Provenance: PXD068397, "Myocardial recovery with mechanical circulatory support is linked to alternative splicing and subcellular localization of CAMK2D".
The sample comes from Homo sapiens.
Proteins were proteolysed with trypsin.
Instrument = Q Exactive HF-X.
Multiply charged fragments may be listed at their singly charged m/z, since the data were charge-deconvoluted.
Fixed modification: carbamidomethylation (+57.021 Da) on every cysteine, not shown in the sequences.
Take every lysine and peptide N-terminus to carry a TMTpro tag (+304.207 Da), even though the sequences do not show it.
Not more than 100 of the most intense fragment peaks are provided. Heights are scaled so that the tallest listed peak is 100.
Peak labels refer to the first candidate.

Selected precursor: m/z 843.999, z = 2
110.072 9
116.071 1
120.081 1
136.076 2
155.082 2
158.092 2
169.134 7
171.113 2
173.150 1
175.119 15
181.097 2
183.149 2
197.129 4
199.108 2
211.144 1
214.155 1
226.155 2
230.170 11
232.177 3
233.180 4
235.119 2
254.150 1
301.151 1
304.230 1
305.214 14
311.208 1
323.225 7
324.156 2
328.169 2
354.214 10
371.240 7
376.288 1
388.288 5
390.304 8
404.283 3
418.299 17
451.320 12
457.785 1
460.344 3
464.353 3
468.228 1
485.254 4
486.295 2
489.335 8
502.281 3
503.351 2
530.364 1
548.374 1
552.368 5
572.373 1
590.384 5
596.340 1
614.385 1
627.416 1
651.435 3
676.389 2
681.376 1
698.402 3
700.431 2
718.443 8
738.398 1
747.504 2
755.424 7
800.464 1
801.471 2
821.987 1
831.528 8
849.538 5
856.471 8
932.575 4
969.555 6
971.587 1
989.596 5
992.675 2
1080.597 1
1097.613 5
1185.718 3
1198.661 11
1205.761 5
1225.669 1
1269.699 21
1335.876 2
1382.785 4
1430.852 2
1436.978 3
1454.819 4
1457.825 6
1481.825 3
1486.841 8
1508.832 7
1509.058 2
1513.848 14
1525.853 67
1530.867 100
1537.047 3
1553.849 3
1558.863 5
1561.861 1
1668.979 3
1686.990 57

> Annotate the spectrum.
175.12: y1 +R | 371.24: y3 +PV | 502.28: y4 +M | 698.40: y6 +PV | 755.42: y7 +G | 856.47: y8 +T | 969.56: y9 +L | 1097.61: y10 +Q | 1198.66: y11 +T | 1269.70: y12 +A | 418.30: b1 +L | 489.34: b2 +A | 590.38: b3 +T | 718.44: b4 +Q | 831.53: b5 +L | 932.58: b6 +T | 989.60: b7 +G | 1185.72: b9 +PV | 158.09: y1-17 | 354.21: y3-17 | 485.25: y4-17 | 681.38: y6-17 | 738.40: y7-17 | 1080.60: y10-17 | 572.37: b3-18 | 700.43: b4-18 | 971.59: b7-18 | 390.30: a1 | 1686.99: p | 254.15: internal-GPV | 301.15: internal-ATQ | 328.17: internal-PVM | 305.21: cleaved tag

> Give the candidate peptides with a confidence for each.
LATQLTGPVMPVR
Certainty: near certain

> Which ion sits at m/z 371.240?
m/z 371.240: y3, the last 3 residues (PVR), charge 1+.

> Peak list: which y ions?
y1, y3, y4, y6, y7, y8, y9, y10, y11 and y12.